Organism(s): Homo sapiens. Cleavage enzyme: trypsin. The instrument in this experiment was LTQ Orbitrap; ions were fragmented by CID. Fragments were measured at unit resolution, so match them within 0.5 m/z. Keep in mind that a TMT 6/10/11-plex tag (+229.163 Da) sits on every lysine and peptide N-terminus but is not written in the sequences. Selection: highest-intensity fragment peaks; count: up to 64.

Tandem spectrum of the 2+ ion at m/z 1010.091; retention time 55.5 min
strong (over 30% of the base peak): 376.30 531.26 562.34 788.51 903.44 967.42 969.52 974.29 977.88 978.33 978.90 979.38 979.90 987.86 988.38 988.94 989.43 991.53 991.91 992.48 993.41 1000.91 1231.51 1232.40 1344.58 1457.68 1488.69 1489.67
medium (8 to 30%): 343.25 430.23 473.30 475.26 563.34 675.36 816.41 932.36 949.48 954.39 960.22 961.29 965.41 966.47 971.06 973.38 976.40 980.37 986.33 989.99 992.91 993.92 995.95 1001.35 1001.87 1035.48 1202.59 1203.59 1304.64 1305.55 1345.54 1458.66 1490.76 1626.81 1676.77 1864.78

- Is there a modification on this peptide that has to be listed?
  The answer is no.

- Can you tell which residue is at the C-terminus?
  K (lysine).

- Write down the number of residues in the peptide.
  16 amino acid residues.

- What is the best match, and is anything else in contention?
  1. LSTPSTGGSVDIISVK (confidence 99%)

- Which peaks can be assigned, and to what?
  1488.69: y13 | 788.51: y5 | 1231.51: b11 | 562.34: y3 | 1489.67: y13 iso1 | 1000.91: precursor-H2O++ | 376.30: y1 | 531.26: b3 | 1457.68: b13 | 1232.40: b11 iso1 | 1344.58: b12 | 903.44: y6 | 430.23: b2 | 1676.77: y15 | 675.36: y4 | 816.41: b6 | 1458.66: b13 iso1 | 1304.64: y11 | 343.25: b1 | 1203.59: y10 | 1345.54: b12 iso1 | 475.26: y2 | 1305.55: y11 iso1 | 563.34: y3 iso1

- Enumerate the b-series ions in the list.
  b1, b2, b3, b6, b11, b12 and b13.

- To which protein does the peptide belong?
  Nucleosome-remodeling factor subunit BPTF (BPTF, Q12830), residues 1761 to 1776.